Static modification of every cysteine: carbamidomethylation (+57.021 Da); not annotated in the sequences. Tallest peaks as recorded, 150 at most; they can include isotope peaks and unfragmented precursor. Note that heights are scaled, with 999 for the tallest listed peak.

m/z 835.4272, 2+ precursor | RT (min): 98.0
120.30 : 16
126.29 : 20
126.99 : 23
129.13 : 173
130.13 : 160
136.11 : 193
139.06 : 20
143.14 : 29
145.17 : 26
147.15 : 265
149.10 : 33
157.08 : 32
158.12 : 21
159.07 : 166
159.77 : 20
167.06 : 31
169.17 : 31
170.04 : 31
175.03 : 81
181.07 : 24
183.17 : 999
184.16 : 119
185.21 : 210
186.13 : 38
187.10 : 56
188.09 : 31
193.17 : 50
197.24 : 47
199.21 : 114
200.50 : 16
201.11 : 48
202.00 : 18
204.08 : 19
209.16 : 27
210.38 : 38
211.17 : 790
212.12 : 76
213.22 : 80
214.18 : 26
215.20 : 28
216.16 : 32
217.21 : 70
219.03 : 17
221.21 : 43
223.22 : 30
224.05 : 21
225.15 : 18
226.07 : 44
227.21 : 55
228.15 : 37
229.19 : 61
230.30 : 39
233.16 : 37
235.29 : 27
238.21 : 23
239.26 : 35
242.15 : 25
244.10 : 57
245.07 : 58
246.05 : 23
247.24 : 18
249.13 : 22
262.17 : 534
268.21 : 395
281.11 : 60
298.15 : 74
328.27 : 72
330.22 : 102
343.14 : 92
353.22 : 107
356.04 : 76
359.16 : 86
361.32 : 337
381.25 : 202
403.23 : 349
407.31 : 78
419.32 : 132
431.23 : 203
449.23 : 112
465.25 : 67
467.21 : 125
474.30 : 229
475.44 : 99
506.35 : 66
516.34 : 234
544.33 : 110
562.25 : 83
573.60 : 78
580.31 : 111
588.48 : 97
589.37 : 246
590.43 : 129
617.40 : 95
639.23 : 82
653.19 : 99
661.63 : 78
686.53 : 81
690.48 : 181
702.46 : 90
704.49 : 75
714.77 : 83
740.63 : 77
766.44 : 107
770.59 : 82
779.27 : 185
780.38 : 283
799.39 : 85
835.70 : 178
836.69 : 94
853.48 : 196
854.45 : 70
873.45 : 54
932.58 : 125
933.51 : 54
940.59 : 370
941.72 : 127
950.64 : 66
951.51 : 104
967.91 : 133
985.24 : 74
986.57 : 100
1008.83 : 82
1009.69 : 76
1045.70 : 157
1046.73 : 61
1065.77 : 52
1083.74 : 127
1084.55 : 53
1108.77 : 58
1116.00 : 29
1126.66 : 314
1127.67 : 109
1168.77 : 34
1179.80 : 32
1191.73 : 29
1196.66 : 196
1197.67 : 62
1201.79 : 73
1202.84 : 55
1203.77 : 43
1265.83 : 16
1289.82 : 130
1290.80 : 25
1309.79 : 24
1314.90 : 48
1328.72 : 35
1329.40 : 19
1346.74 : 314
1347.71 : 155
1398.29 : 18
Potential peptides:
  IPIGYWSYTDIVDK, probability 0.99
Modifications: none
Explained intensity: 45%
Backbone bonds with an ion: 12 of 13
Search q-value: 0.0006
From protein: glucan endo-1,6-beta-glucosidase (FOXG_02921, A0A0J9UID5)
Protein's organism: Fusarium oxysporum
Measured neutral mass: 1668.840 Da
Ions assigned:
183.17	a2
211.17	b2
262.17	y2
940.59	y8
361.32	y3
1126.66	y9
1346.74	y11
147.15	y1
589.37	y5
516.34	a5
474.30	y4
381.25	b4
853.48	y7
1196.66	b10
136.11	imm. Y
690.48	y6
129.13	y1-H2O
159.07	imm. W
1347.71	y11 M+1
941.72	y8 M+1
544.33	b5
1127.67	y9 M+1
353.22	a4
475.44	y4 M+1
702.46	a6
799.39	b7-H2O
854.45	y7 M+1
1197.67	b10 M+1
193.17	b2-H2O
1328.72	y11-H2O
1309.79	b11

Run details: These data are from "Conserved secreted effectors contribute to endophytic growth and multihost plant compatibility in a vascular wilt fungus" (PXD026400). The material is from Fusarium oxysporum f. sp. lycopersici 4287. Enzyme: trypsin. Mass spectrometer used: LTQ Orbitrap Elite. MS2 resolution: low (0.5 m/z tolerance).